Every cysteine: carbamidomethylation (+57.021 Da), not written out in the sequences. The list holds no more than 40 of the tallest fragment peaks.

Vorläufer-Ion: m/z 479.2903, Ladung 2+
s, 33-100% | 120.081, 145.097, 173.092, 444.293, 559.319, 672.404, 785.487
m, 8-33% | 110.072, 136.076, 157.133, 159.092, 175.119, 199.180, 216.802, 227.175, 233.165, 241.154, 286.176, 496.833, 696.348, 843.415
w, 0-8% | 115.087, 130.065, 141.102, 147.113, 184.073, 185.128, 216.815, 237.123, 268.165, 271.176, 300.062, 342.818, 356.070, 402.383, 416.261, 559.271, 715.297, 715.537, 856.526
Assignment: TALLDGVLR
Estimated confidence: 0.99
Monoisotopic mass: 956.5655 Da
Precursor mass error: +0.6 ppm
Bond coverage: 6 of 8
Taxon: Phaffia rhodozyma
Residues whose order the peaks leave open: G6-L8
Peak assignments:
145.097 → a2
157.133 → internal-AL-CO
173.092 → b2
175.119 → y1
185.128 → internal-AL
199.180 → internal-LL-CO
227.175 → internal-LL
268.165 → b3-H2O
271.176 → y2-NH3
286.176 → b3
444.293 → y4
559.319 → y5
672.404 → y6
785.487 → y7
856.526 → y8

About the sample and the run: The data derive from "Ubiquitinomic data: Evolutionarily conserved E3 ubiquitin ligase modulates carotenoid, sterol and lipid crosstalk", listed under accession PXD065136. The origin of the sample is Phaffia rhodozyma. Conditions of this sample: strain: CBS 6938; genotype: wild type; material: cells; time: 12 h culture; extract: K-ε-GG ubiquitin remnant peptide enrichment. Enzyme used for proteolysis: trypsin. Recorded with HCD fragmentation (instrument: Q Exactive HF-X).